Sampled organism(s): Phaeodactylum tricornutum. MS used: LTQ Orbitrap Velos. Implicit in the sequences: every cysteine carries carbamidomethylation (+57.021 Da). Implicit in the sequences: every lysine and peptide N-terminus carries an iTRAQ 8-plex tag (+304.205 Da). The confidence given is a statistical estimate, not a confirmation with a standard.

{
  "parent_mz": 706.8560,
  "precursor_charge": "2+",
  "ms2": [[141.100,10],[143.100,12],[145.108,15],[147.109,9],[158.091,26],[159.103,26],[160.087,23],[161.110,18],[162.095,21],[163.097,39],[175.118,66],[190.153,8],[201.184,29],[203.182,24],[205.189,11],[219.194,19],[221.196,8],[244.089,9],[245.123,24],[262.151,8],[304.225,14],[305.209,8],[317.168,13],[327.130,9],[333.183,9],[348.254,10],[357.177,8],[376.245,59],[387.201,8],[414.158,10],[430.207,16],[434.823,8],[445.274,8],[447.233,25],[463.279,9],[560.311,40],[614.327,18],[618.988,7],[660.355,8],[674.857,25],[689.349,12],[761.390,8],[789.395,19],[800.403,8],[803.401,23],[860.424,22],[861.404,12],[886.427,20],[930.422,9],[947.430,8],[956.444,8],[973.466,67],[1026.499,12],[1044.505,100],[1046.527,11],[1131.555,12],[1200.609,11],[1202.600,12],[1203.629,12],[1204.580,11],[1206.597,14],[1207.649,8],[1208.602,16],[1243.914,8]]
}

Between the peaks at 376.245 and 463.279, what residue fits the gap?
The separation is 87.034, consistent with serine (S) at residue mass 87.032.

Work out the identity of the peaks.
y1-NH3: 158.09
y1: 175.12
y2-NH3: 245.12
y2: 262.15
whole tag: 305.21
y3: 333.18
a1: 348.25
int. NEI: 357.18
b1: 376.25
y4-NH3: 430.21
b2-H2O: 445.27
y4: 447.23
b2: 463.28
y5: 560.31
b4-CH4SO: 660.36
p-CH4SO++: 674.86
y6: 689.35
b5-CH4SO: 789.40
y7: 803.40
y8-CH4SO: 886.43
y9-CH4SO: 973.47

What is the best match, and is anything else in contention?
  ASM(ox)NEINASR, probability 99%

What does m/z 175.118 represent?
Assignment for m/z 175.118: y1, i.e. the last residue (R), charge 1+.

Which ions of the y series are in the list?
y1, y2, y3, y4, y5, y6 and y7.

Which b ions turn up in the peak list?
b1 and b2.

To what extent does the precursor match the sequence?
The computed m/z is 706.8589; the error is therefore -4.1 ppm.